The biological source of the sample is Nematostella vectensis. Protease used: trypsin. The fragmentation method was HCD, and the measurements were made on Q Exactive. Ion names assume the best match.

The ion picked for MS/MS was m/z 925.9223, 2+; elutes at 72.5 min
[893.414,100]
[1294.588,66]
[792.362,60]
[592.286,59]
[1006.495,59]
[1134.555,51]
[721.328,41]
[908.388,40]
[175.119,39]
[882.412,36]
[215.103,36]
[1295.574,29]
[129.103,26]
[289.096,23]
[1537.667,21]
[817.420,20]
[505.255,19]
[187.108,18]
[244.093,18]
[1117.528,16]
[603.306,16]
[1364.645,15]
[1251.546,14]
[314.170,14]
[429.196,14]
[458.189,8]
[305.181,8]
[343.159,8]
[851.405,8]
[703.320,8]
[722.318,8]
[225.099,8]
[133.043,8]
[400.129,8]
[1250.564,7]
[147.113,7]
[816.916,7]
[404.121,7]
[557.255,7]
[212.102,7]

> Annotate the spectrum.
y1+ 175.12, y4+ 505.26, y5+ 592.29, y6+ 721.33, y7+ 792.36, y8+ 893.41, y9+ 1006.50, y10+ 1134.56, y11+ 1294.59, y13+ 1537.67, b2+ 215.10, b3+ 314.17, b4+ 429.20, b5+ 557.26, y6-H2O+ 703.32, y10-NH3+ 1117.53, a2+ 187.11, internal DQ 244.09, internal QC[Carbamidomethyl] 289.10, internal VDQ 343.16, internal DQC[Carbamidomethyl] 404.12, internal DVDQ 458.19, C(cam) immonium 133.04

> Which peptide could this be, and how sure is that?
VDVDQC[Carbamidomethyl]QLTAESC[Carbamidomethyl]GIR
Conf.: firm, 99%
Lower-ranked matches: none in contention

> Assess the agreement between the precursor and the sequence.
m/z (calc) = 925.9222; error = +0.1 ppm.

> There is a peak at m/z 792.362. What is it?
m/z 792.362 is labelled y7+, which refers to the last 7 residues (AESCGIR), charge 1+.

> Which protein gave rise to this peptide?
Thioredoxin domain-containing protein (NEMVEDRAFT_v1g129806, A7SSF5), residues 62 to 77.